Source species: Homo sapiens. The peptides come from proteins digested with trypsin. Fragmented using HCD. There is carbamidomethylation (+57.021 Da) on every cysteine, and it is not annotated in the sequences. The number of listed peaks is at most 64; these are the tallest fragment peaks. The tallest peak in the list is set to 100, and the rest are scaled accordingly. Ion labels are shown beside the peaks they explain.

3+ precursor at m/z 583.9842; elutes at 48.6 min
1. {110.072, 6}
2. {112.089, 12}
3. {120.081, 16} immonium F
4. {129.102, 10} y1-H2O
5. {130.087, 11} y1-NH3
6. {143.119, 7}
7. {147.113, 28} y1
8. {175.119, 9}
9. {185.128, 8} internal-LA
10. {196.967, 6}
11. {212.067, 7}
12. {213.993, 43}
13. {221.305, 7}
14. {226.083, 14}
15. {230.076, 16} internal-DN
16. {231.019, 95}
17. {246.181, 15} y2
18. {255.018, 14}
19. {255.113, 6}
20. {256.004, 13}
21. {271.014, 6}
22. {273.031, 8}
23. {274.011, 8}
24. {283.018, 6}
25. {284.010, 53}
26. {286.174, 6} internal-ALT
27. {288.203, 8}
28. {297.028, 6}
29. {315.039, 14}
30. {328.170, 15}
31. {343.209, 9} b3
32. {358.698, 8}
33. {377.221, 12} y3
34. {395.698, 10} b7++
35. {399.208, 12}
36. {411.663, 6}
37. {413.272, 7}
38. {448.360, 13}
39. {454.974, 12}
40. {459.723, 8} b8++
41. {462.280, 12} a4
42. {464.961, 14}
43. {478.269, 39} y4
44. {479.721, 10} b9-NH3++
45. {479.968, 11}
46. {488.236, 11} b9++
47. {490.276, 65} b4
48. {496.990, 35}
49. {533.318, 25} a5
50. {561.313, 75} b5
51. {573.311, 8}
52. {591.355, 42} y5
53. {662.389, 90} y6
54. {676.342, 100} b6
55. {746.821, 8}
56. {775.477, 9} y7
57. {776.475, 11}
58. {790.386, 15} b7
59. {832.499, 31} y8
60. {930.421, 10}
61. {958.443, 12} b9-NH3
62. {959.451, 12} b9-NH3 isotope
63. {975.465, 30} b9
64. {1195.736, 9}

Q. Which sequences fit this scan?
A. RVSFADNQGLALTMVK (prob. 99%)